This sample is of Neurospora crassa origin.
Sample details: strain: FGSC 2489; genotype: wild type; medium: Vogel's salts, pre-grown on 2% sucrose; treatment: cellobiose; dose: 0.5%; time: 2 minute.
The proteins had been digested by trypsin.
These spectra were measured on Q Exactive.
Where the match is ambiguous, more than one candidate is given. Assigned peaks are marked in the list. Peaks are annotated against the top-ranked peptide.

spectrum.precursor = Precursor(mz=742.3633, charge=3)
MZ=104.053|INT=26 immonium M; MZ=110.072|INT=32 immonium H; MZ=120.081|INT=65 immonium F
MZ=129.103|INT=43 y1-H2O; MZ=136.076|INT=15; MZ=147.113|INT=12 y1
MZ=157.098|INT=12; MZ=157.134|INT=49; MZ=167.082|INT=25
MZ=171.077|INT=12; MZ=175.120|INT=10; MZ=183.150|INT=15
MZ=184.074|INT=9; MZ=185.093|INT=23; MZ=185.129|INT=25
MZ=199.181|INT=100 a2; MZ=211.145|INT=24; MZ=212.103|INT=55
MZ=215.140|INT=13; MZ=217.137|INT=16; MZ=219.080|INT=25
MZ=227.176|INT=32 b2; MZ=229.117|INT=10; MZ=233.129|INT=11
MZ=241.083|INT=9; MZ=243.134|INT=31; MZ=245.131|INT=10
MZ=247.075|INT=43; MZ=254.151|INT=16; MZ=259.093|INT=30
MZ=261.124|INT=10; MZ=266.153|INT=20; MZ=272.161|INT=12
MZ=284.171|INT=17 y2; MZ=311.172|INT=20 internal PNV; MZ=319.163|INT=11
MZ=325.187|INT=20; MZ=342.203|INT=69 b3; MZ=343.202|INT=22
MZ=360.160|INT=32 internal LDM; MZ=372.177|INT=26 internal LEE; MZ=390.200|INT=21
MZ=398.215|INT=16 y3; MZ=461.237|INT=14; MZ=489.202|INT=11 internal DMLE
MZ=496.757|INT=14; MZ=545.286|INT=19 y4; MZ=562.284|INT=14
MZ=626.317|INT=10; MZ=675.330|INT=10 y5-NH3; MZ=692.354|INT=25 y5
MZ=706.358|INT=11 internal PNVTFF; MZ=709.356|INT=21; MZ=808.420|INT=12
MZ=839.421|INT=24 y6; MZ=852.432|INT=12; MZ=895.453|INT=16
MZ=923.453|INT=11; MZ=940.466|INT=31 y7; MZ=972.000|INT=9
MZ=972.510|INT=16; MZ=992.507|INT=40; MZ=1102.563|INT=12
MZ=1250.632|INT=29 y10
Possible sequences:
- LLDMLEEMPNVTFFFNHK [0.99]
PTMs: none | Chemical formula: C103H153N23O28S2 | Mass error: -0.7 ppm | Explained intensity: 45% | Bonds covered: 10 of 17 | Protein: Kynurenine 3-monooxygenase (nic-3, Q7S3C9) | Position in protein: 125-142